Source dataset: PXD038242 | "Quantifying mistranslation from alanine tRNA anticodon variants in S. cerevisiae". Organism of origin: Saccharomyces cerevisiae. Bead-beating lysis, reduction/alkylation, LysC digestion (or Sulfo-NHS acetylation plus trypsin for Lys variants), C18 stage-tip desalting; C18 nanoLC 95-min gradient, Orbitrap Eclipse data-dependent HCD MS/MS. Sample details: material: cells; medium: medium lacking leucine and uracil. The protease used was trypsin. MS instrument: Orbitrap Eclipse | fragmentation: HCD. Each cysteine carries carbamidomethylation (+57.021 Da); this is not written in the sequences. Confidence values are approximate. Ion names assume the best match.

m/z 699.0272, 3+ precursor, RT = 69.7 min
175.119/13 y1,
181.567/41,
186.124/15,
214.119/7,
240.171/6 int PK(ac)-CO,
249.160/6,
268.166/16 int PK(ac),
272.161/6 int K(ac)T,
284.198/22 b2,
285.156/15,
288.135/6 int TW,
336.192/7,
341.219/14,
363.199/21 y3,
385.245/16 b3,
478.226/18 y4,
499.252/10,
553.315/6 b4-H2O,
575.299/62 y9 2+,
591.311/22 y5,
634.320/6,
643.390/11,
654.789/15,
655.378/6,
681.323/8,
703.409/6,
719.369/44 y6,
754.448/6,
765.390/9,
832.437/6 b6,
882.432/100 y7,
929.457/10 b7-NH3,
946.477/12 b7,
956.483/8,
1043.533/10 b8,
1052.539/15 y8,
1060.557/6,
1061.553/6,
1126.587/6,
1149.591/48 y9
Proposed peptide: IK(ac)TWFNNPK(ac)YQLDTSR [very likely]
PTMs: acetylation on K2 and acetylation on K9
Precursor error: +3.0 ppm
Matched intensity: 69%
Protein's organism: Saccharomyces cerevisiae
Stretches of unproven order: I1-K2, W4-N6, T14-S15